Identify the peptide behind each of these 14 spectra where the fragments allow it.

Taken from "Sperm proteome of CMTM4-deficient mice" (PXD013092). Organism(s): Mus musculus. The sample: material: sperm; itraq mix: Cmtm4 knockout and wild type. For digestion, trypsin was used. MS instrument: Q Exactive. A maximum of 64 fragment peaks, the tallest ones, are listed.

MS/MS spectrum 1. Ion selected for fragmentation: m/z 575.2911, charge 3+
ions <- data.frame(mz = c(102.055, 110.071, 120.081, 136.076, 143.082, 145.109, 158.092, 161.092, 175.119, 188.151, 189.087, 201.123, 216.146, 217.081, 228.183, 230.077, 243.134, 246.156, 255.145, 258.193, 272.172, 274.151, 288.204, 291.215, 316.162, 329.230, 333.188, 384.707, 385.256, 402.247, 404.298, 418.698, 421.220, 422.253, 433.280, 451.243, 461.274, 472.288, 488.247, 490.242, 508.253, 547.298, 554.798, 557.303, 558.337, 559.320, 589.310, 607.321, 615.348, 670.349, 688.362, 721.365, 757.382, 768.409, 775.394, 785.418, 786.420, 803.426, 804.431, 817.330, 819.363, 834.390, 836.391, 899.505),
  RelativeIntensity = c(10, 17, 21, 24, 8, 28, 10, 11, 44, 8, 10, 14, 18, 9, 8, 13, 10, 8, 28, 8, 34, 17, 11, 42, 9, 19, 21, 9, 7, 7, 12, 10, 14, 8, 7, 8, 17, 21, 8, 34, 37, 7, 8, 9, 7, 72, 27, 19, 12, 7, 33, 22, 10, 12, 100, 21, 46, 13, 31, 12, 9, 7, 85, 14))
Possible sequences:
  (itraq4)-EFSVNDLSESSIPR	99%
Observed mass: 1722.851 Da
Peaks accounted for: 175.119 [y1] | 272.172 [y2] | 385.256 [y3] | 472.288 [y4] | 559.320 [y5] | 688.362 [y6] | 775.394 [y7] | 274.151 [b1] | 421.220 [b2] | 508.253 [b3] | 607.321 [b4] | 721.365 [b5] | 836.391 [b6] | 158.092 [y1-17] | 255.145 [y2-17] | 670.349 [y6-18] | 757.382 [y7-18] | 490.242 [b3-18] | 589.310 [b4-18] | 819.363 [b6-17] | 246.156 [a1] | 189.087 [SE-28 internal] | 201.123 [LS internal] | 217.081 [SE internal] | 230.077 [ND internal] | 102.055 [Imm-E] | 120.081 [Imm-F] | 145.109 [intact tag]

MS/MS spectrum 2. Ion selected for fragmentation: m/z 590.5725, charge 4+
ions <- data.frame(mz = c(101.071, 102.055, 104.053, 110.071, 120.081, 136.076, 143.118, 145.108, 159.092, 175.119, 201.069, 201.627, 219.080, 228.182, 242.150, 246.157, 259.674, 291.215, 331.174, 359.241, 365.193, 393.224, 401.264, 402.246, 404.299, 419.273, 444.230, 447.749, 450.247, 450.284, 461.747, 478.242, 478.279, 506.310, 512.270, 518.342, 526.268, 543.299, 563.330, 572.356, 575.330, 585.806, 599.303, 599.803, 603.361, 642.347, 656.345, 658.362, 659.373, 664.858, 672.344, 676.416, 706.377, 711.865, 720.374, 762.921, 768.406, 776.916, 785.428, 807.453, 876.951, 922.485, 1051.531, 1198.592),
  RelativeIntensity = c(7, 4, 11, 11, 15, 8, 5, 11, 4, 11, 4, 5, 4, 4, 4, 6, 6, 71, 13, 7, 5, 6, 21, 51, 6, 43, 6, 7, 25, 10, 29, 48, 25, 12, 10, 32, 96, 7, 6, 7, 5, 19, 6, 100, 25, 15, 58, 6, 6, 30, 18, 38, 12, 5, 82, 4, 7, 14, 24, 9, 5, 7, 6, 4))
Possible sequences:
  (itraq4)-NGQVELHEFLQLMSAVQK(itraq4)	99%
Observed mass: 2358.261 Da
Peaks accounted for: 291.215 [y1] | 419.273 [y2] | 518.342 [y3] | 259.674 [y3^2+] | 676.416 [y5] | 807.453 [y6] | 444.230 [b3] | 543.299 [b4] | 672.344 [b5] | 785.428 [b6] | 922.485 [b7] | 461.747 [b7^2+] | 1051.531 [b8] | 526.268 [b8^2+] | 1198.592 [b9] | 599.803 [b9^2+] | 656.345 [b10^2+] | 720.374 [b11^2+] | 776.916 [b12^2+] | 401.264 [y2-18] | 402.246 [y2-17] | 201.627 [y2-17^2+] | 572.356 [y4-17] | 768.406 [b6-17] | 711.865 [b11-17^2+] | 876.951 [b14-18^2+] | 201.069 [MS-18 internal] | 219.080 [MS internal] | 242.150 [LQ internal] | 101.071 [Imm-Q] | 102.055 [Imm-E] | 104.053 [Imm-M] | 110.071 [Imm-H] | 120.081 [Imm-F] | 145.108 [intact tag]

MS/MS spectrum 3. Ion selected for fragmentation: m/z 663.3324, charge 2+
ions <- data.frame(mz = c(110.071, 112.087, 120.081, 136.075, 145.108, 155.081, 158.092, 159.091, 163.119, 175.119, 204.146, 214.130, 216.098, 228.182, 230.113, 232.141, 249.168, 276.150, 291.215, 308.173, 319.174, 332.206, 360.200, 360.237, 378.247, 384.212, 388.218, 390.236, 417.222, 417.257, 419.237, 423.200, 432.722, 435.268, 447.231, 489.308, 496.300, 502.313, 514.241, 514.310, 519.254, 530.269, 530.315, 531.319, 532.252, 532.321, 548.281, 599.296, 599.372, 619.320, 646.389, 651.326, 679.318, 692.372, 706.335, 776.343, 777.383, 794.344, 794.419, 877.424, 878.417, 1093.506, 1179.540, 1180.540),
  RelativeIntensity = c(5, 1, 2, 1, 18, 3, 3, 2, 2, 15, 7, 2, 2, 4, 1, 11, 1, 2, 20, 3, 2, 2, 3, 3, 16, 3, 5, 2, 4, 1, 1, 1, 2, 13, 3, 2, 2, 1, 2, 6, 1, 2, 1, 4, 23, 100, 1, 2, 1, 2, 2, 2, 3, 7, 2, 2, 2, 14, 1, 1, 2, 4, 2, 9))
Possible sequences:
  (itraq4)-SQGDFDPGSK(itraq4)	99%
Observed mass: 1324.650 Da
Peaks accounted for: 291.215 [y1] | 378.247 [y2] | 435.268 [y3] | 532.321 [y4] | 794.419 [y6] | 232.141 [b1] | 360.200 [b2] | 417.222 [b3] | 532.252 [b4] | 679.318 [b5] | 794.344 [b6] | 360.237 [y2-18] | 417.257 [y3-18] | 514.310 [y4-18] | 777.383 [y6-17] | 514.241 [b4-18] | 204.146 [a1] | 332.206 [a2] | 651.326 [a5] | 155.081 [PG internal] | 120.081 [Imm-F] | 145.108 [intact tag]

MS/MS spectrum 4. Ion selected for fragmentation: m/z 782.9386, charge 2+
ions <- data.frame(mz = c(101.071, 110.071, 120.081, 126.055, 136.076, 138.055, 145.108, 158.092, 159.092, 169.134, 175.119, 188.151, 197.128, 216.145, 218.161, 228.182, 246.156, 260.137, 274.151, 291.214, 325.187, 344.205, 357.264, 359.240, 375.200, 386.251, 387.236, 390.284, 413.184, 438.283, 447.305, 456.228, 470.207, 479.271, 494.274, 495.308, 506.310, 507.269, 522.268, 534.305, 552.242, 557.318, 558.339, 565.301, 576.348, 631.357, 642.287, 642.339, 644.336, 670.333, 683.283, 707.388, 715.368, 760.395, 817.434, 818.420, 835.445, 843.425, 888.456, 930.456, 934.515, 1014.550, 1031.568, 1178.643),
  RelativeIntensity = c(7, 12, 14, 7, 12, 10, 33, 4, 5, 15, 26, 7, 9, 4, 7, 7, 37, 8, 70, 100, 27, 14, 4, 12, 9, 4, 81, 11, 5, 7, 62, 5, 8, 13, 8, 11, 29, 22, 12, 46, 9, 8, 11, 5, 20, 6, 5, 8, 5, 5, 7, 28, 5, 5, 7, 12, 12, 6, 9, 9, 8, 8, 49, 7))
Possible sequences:
  (itraq4)-ELFPVQMEGVK(itraq4)	99%
Observed mass: 1563.863 Da
Peaks accounted for: 291.214 [y1] | 390.284 [y2] | 447.305 [y3] | 576.348 [y4] | 707.388 [y5] | 835.445 [y6] | 934.515 [y7] | 1031.568 [y8] | 1178.643 [y9] | 274.151 [b1] | 387.236 [b2] | 534.305 [b3] | 631.357 [b4] | 558.339 [y4-18] | 817.434 [y6-18] | 818.420 [y6-17] | 1014.550 [y8-17] | 246.156 [a1] | 359.240 [a2] | 506.310 [a3] | 169.134 [PV-28 internal] | 197.128 [PV internal] | 325.187 [PVQ internal] | 456.228 [PVQM internal] | 642.287 [PVQMEG internal] | 101.071 [Imm-Q] | 120.081 [Imm-F] | 145.108 [intact tag]

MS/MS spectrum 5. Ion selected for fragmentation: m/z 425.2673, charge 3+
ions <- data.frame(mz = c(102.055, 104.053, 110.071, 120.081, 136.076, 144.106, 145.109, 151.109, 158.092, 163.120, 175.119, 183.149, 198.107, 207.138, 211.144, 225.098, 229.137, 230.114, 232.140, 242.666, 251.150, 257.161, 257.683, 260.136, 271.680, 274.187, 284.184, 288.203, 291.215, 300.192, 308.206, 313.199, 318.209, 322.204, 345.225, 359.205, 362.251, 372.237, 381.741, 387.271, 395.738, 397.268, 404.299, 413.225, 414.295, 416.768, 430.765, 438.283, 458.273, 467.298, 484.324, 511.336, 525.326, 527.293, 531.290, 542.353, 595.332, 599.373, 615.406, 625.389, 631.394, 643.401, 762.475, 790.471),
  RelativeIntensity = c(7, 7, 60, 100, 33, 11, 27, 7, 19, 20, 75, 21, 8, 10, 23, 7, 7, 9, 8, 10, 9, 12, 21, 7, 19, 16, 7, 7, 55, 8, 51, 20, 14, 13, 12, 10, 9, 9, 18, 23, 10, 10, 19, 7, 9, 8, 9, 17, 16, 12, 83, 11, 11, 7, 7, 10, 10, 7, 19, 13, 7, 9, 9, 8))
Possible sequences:
  (itraq4)-RLQTFPLVR	99%
Observed mass: 1272.780 Da
Peaks accounted for: 175.119 [y1] | 274.187 [y2] | 387.271 [y3] | 484.324 [y4] | 242.666 [y4^2+] | 631.394 [y5] | 151.109 [b1^2+] | 414.295 [b2] | 542.353 [b3] | 271.680 [b3^2+] | 643.401 [b4] | 322.204 [b4^2+] | 790.471 [b5] | 395.738 [b5^2+] | 158.092 [y1-17] | 257.161 [y2-17] | 467.298 [y4-17] | 397.268 [b2-17] | 525.326 [b3-17] | 625.389 [b4-18] | 313.199 [b4-18^2+] | 615.406 [a4] | 762.475 [a5] | 183.149 [PL-28 internal] | 211.144 [PL internal] | 230.114 [QT internal] | 120.081 [Imm-F] | 145.109 [intact tag]

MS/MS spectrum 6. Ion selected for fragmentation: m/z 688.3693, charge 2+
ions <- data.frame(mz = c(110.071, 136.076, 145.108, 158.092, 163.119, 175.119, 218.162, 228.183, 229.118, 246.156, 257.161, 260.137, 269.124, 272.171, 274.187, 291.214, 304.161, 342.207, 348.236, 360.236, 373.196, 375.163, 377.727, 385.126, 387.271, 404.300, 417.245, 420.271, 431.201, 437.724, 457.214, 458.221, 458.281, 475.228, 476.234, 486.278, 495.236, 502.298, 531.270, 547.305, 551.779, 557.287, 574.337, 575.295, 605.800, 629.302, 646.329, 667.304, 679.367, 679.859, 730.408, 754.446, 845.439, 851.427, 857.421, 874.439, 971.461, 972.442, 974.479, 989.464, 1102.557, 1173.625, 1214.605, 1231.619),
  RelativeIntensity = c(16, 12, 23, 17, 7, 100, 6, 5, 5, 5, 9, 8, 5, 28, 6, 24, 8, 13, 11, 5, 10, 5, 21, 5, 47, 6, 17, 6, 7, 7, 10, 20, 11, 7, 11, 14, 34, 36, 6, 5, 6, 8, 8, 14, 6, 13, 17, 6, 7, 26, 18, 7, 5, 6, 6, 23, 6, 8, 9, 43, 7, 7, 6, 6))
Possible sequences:
  (itraq4)-TREDLDDLVR	99%
Observed mass: 1374.724 Da
Peaks accounted for: 175.119 [y1] | 274.187 [y2] | 387.271 [y3] | 502.298 [y4] | 730.408 [y6] | 845.439 [y7] | 974.479 [y8] | 246.156 [b1] | 646.329 [b4] | 874.439 [b6] | 437.724 [b6^2+] | 989.464 [b7] | 495.236 [b7^2+] | 1102.557 [b8] | 551.779 [b8^2+] | 158.092 [y1-17] | 257.161 [y2-17] | 629.302 [b4-17] | 971.461 [b7-18] | 972.442 [b7-17] | 218.162 [a1] | 679.367 [p-18^2+] | 679.859 [p-17^2+] | 229.118 [DL internal] | 145.108 [intact tag]

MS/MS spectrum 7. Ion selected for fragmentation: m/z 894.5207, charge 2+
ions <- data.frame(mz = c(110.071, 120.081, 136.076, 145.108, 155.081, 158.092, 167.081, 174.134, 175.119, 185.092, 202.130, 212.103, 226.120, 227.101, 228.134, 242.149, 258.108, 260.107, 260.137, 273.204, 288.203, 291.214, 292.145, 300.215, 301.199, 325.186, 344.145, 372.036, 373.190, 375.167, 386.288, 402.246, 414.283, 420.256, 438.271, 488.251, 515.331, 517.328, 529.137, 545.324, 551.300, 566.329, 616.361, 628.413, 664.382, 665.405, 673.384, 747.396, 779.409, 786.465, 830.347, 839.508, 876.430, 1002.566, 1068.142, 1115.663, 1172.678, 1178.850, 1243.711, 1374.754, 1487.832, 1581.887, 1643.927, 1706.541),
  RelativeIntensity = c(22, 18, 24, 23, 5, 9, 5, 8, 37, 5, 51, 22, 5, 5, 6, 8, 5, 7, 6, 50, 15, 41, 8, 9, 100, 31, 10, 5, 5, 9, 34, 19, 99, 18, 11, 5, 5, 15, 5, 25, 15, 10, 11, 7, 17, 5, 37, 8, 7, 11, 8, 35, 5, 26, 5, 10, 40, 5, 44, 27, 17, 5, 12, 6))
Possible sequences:
  (itraq4)-GVLMAGLYPNLIQVR	99%
Observed mass: 1787.027 Da
Peaks accounted for: 175.119 [y1] | 402.246 [y3] | 515.331 [y4] | 628.413 [y5] | 839.508 [y7] | 420.256 [y7^2+] | 1002.566 [y8] | 1115.663 [y9] | 1172.678 [y10] | 1243.711 [y11] | 1374.754 [y12] | 1487.832 [y13] | 202.130 [b1] | 301.199 [b2] | 414.283 [b3] | 545.324 [b4] | 616.361 [b5] | 673.384 [b6] | 786.465 [b7] | 158.092 [y1-17] | 174.134 [a1] | 273.204 [a2] | 386.288 [a3] | 517.328 [a4] | 212.103 [PN internal] | 228.134 [NL internal] | 242.149 [IQ internal] | 260.107 [MAG internal] | 325.186 [PNL internal] | 373.190 [LMAG internal] | 375.167 [YPN internal] | 438.271 [PNLI internal] | 488.251 [LYPN internal] | 566.329 [PNLIQ internal] | 136.076 [Imm-Y] | 145.108 [intact tag]

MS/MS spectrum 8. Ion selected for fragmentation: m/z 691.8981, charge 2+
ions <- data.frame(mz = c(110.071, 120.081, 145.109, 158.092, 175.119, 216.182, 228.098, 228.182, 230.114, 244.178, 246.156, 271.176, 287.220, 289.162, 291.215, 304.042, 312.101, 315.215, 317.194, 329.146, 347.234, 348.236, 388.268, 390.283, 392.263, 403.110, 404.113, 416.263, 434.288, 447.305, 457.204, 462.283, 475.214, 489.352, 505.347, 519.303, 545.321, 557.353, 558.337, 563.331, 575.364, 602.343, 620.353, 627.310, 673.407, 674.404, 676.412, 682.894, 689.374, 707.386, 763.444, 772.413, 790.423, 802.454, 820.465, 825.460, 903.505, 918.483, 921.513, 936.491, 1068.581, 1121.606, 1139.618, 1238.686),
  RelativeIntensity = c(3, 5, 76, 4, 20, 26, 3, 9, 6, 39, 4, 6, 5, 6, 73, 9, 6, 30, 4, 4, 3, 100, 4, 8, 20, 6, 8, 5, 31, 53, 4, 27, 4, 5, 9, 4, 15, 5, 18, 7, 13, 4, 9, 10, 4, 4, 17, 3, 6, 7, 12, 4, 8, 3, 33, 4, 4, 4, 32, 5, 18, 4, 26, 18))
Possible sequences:
  (itraq4)-VAFTGSTQVGK(itraq4)	99%
Observed mass: 1381.782 Da
Peaks accounted for: 291.215 [y1] | 348.236 [y2] | 447.305 [y3] | 575.364 [y4] | 676.412 [y5] | 763.444 [y6] | 820.465 [y7] | 921.513 [y8] | 1068.581 [y9] | 1139.618 [y10] | 244.178 [b1] | 315.215 [b2] | 462.283 [b3] | 563.331 [b4] | 620.353 [b5] | 707.386 [b6] | 936.491 [b8] | 557.353 [y4-18] | 558.337 [y4-17] | 802.454 [y7-18] | 903.505 [y8-18] | 1121.606 [y10-18] | 545.321 [b4-18] | 602.343 [b5-18] | 689.374 [b6-18] | 790.423 [b7-18] | 918.483 [b8-18] | 216.182 [a1] | 287.220 [a2] | 434.288 [a3] | 682.894 [p-18^2+] | 230.114 [TQ internal] | 120.081 [Imm-F] | 145.109 [intact tag]

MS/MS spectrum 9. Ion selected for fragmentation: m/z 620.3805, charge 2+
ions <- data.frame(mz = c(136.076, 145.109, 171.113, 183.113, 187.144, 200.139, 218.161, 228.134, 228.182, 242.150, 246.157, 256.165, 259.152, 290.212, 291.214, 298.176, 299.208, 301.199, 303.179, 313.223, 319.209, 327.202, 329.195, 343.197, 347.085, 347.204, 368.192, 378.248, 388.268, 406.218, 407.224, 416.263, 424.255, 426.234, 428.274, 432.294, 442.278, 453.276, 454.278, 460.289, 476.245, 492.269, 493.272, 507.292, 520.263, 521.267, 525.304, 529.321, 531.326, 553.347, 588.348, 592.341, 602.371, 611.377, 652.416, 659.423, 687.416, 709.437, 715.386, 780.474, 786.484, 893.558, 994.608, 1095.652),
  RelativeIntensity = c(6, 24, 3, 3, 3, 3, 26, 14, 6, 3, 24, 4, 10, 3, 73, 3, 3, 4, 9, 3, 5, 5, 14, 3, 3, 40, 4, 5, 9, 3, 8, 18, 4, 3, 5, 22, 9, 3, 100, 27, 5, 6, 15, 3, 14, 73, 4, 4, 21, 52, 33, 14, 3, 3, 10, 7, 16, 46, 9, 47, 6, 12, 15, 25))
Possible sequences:
  (itraq4)-TTILNVYK(itraq4)	65%
  (itraq4)-TITLNVYK(itraq4)	5%
Observed mass: 1238.746 Da
Peaks accounted for for the first candidate: 291.214 [y1] | 454.278 [y2] | 553.347 [y3] | 780.474 [y5] | 893.558 [y6] | 994.608 [y7] | 246.157 [b1] | 347.204 [b2] | 460.289 [b3] | 687.416 [b5] | 786.484 [b6] | 329.195 [b2-18] | 442.278 [b3-18] | 218.161 [a1] | 319.209 [a2] | 432.294 [a3] | 659.423 [a5] | 611.377 [p-18^2+] | 200.139 [LN-28 internal] | 228.134 [LN internal] | 327.202 [LNV internal] | 136.076 [Imm-Y] | 145.109 [intact tag]

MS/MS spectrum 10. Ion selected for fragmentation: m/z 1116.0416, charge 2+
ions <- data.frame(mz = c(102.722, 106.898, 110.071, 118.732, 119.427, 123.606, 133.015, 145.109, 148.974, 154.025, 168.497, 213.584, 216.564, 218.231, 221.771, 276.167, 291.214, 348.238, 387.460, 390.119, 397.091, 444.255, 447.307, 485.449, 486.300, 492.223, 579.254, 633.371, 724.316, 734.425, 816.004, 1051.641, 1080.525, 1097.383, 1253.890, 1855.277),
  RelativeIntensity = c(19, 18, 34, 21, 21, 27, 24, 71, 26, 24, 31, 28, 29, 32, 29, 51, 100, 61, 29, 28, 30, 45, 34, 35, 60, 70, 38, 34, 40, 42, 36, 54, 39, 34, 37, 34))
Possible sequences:
  (itraq4)-MTDSFTEQADQVTADVGK(itraq4)	90%
Observed mass: 2230.069 Da
Peaks accounted for: 291.214 [y1] | 348.238 [y2] | 447.307 [y3] | 633.371 [y5] | 734.425 [y6] | 492.223 [b3] | 579.254 [b4] | 145.109 [intact tag]

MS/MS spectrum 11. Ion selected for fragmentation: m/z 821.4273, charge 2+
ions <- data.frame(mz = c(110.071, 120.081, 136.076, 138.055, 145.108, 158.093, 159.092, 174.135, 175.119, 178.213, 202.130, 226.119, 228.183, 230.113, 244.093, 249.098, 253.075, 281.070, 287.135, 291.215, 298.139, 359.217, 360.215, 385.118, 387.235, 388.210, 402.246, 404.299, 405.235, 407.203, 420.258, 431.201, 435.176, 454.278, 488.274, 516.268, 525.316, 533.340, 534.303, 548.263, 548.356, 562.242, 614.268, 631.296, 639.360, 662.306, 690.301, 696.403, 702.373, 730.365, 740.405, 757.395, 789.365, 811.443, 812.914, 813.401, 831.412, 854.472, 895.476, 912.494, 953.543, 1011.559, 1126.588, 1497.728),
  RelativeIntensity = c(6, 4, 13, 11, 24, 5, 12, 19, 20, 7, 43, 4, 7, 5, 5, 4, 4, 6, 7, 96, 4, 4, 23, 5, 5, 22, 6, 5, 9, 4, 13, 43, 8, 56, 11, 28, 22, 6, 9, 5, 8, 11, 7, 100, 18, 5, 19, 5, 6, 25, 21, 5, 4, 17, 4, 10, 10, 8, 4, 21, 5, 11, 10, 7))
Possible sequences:
  (itraq4)-GWQDVTATNAYK(itraq4)	99%
Observed mass: 1640.840 Da
Peaks accounted for: 291.215 [y1] | 454.278 [y2] | 525.316 [y3] | 639.360 [y4] | 740.405 [y5] | 811.443 [y6] | 912.494 [y7] | 1011.559 [y8] | 1126.588 [y9] | 202.130 [b1] | 388.210 [b2] | 516.268 [b3] | 631.296 [b4] | 730.365 [b5] | 831.412 [b6] | 614.268 [b4-17] | 813.401 [b6-18] | 174.135 [a1] | 360.215 [a2] | 488.274 [a3] | 702.373 [a5] | 812.914 [p-17^2+] | 244.093 [QD internal] | 287.135 [ATN internal] | 136.076 [Imm-Y] | 159.092 [Imm-W] | 145.108 [intact tag]

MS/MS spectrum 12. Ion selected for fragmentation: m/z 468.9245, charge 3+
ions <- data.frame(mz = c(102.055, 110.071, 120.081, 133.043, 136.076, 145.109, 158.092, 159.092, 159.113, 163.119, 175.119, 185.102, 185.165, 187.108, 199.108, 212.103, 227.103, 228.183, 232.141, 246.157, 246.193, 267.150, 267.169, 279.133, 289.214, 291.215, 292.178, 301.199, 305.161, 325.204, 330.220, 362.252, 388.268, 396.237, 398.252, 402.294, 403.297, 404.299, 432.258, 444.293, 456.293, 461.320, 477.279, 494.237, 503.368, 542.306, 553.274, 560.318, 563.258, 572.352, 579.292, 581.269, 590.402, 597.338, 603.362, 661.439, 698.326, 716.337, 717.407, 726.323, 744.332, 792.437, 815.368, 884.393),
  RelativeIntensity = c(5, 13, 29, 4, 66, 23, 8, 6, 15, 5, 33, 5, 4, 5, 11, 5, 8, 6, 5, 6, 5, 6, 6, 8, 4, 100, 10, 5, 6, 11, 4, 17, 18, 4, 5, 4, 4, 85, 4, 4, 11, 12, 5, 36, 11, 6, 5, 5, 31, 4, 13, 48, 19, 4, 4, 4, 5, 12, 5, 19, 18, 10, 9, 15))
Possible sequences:
  (itraq4)-FSDSYASVIK(itraq4)	99%
Observed mass: 1403.752 Da
Peaks accounted for: 291.215 [y1] | 404.299 [y2] | 503.368 [y3] | 590.402 [y4] | 661.439 [y5] | 292.178 [b1] | 494.237 [b3] | 581.269 [b4] | 744.332 [b5] | 815.368 [b6] | 563.258 [b4-18] | 726.323 [b5-18] | 884.393 [b7-18] | 553.274 [a4] | 716.337 [a5] | 159.113 [SV-28 internal] | 187.108 [SV internal] | 120.081 [Imm-F] | 136.076 [Imm-Y] | 145.109 [intact tag]

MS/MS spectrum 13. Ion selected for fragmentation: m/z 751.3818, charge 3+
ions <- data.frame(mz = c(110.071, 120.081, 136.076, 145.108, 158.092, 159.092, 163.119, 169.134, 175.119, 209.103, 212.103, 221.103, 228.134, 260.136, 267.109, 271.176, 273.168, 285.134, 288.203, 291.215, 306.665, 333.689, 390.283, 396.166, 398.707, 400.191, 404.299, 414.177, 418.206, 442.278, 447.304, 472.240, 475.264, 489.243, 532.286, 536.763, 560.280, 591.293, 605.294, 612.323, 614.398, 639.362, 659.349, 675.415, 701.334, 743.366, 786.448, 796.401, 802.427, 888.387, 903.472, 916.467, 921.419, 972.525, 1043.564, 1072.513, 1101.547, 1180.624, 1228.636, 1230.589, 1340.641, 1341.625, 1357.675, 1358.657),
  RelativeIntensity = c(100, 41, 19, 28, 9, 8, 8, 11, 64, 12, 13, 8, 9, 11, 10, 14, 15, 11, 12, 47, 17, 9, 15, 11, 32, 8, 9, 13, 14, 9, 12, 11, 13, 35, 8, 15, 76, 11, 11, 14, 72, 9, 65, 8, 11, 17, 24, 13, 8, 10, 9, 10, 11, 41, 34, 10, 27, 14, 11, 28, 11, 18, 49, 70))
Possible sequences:
  (itraq4)-DGTAAVHFEHAWGDGVAVLR	99%
Observed mass: 2251.124 Da
Peaks accounted for: 175.119 [y1] | 288.203 [y2] | 614.398 [y6] | 786.448 [y8] | 972.525 [y9] | 1043.564 [y10] | 1180.624 [y11] | 260.136 [b1] | 418.206 [b3] | 489.243 [b4] | 560.280 [b5] | 659.349 [b6] | 796.401 [b7] | 398.707 [b7^2+] | 472.240 [b8^2+] | 1072.513 [b9] | 536.763 [b9^2+] | 605.294 [b10^2+] | 158.092 [y1-17] | 271.176 [y2-17] | 400.191 [b3-18] | 532.286 [a5] | 209.103 [HA internal] | 228.134 [GVA internal] | 267.109 [EH internal] | 285.134 [HF internal] | 396.166 [HFE-18 internal] | 414.177 [HFE internal] | 110.071 [Imm-H] | 120.081 [Imm-F] | 159.092 [Imm-W] | 145.108 [intact tag]

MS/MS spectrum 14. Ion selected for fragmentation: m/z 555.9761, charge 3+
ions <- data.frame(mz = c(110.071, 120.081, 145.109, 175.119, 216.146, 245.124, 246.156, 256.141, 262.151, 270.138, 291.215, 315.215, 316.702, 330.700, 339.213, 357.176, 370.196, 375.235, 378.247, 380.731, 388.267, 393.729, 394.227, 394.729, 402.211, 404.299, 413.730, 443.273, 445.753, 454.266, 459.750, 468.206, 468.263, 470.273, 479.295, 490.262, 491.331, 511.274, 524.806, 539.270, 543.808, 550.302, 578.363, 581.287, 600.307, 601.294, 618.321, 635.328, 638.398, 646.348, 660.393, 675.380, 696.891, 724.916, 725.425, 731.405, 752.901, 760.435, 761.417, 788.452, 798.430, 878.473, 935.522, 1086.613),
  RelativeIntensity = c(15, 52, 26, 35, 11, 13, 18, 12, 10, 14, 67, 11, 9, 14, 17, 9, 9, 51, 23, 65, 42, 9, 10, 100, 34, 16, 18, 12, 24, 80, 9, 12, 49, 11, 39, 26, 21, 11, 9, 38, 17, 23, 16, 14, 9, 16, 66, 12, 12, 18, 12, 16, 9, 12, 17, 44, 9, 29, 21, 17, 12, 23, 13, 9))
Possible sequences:
  (itraq4)-EK(itraq4)NQFIQDISR	99%
Observed mass: 1664.906 Da
Peaks accounted for: 175.119 [y1] | 262.151 [y2] | 375.235 [y3] | 490.262 [y4] | 618.321 [y5] | 731.405 [y6] | 878.473 [y7] | 696.891 [y10^2+] | 660.393 [b3] | 330.700 [b3^2+] | 788.452 [b4] | 394.729 [b4^2+] | 935.522 [b5] | 468.263 [b5^2+] | 524.806 [b6^2+] | 646.348 [b8^2+] | 245.124 [y2-17] | 600.307 [y5-18] | 601.294 [y5-17] | 459.750 [b5-17^2+] | 246.156 [a1] | 550.302 [p-17^3+] | 357.176 [IQD internal] | 120.081 [Imm-F] | 145.109 [intact tag]